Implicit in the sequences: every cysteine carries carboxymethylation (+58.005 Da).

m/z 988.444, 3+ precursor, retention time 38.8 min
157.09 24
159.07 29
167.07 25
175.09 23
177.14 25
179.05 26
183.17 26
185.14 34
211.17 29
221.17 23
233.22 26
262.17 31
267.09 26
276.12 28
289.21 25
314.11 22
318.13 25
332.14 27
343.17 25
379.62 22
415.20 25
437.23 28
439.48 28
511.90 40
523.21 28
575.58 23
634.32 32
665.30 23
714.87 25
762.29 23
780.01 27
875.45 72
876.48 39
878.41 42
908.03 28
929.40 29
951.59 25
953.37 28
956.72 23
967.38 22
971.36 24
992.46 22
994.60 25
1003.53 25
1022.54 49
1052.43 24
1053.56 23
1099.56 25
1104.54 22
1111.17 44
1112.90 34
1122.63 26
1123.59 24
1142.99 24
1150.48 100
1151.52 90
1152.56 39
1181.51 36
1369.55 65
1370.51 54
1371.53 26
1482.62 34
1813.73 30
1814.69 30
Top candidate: FRCPEALFQPSFLGMESCGIHETTF
P(correct): 90%
Modifications: only the fixed ones | Calculated mass: 2962.2976 Da | Share of listed intensity explained: 44% | Bonds covered: 11 of 24 | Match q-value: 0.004 | Observed mass: 2962.310 Da | Peptide ends: one end was not made by the enzyme
Marked peaks: 1150.48 b9 | 1151.52 b9 iso1 | 875.45 b7 | 1369.55 y12 | 1370.51 y12 iso1 | 1022.54 b8 | 511.90 b8++ | 876.48 b7 iso1 | 1181.51 y10 | 1482.62 y13 | 634.32 y5 | 1814.69 y16 iso1 | 1813.73 y16 | 437.23 a3 | 276.12 a2 | 233.22 b3++ | 267.09 y2 | 318.13 y5++ | 971.36 y17++ | 1052.43 y9 | 956.72 b16++ | 762.29 b6

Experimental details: The proteins underwent trypsin digestion. Peptides were fragmented with HCD and the spectra were recorded on Orbitrap Fusion Lumos. Fragment tolerance: 0.5 m/z.